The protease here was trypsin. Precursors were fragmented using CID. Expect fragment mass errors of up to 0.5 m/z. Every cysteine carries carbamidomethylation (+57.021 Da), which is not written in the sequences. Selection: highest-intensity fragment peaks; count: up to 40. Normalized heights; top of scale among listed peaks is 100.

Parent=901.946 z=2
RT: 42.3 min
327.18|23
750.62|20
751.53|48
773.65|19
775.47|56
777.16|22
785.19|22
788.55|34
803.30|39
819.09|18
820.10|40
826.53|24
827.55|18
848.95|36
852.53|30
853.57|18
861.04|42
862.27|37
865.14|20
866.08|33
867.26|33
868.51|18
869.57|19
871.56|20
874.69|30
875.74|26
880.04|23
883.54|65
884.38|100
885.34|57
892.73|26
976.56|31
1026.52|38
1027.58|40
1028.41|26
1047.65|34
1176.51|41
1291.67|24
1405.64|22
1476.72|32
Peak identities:
327.18: b3
775.47: y8
788.55: y16²⁺
892.73: precursor-H2O²⁺
976.56: y10
1047.65: y11
1176.51: y12
1291.67: y13
1405.64: y14
1476.72: y15
Sequences that fit:
1. NLVANDEANSGGNSSLLK: 0.99
Modified residues: none
Elemental formula: C73H123N23O30
Matched intensity: 25%
Observed mass: 1801.877 Da
Residues the ladder does not order: N1-L2, N9-S10, G11-K18